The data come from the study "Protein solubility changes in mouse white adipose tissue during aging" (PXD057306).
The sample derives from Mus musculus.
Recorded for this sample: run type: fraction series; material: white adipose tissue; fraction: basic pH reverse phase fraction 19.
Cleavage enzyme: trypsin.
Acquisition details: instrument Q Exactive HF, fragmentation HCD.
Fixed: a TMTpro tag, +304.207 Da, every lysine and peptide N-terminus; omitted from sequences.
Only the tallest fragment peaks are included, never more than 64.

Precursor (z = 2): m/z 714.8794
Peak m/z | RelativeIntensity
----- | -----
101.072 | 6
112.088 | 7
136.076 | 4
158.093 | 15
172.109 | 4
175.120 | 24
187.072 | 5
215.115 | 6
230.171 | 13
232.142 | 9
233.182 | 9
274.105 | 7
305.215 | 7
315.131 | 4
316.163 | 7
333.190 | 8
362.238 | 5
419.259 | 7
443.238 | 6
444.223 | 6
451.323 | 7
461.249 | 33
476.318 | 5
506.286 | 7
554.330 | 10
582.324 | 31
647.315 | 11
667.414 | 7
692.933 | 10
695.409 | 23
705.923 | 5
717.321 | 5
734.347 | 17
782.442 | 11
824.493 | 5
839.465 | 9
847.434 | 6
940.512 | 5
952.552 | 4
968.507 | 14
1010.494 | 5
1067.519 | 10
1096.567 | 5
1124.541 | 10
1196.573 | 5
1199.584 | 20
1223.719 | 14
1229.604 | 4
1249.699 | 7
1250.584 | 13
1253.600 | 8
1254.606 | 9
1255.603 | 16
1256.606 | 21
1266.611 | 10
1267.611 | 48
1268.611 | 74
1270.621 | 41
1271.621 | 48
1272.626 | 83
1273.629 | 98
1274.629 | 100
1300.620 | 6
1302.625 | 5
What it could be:
1. GGYISGEQTGR (0.99)
Modifications: only the fixed ones
Mass error: +7.9 ppm
Intensity explained: 32%
Cleavages seen: 10 of 10
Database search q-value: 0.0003
Protein match: Peroxisomal acyl-coenzyme A oxidase 3 (Acox3, Q9EPL9)
Residues: 610-620
Taxon: Mus musculus
Residues the ladder does not order: none
Peak labels:
  101.072 immonium Q
  112.088 immonium R-NH3
  136.076 immonium Y
  158.093 y1-NH3
  175.120 y1
  215.115 y2-NH3
  232.142 y2
  274.105 int. SGE
  305.215 tag ion
  315.131 int. GEQ
  316.163 y3-NH3
  333.190 y3
  362.238 b1
  419.259 b2
  443.238 y4-H2O
  444.223 y4-NH3
  461.249 y4
  554.330 a3
  582.324 b3
  647.315 y6
  667.414 a4
  695.409 b4
  717.321 y7-NH3
  734.347 y7
  782.442 b5
  839.465 b6
  847.434 y8
  940.512 a7
  968.507 b7
  1010.494 y9
  1067.519 y10
  1096.567 b8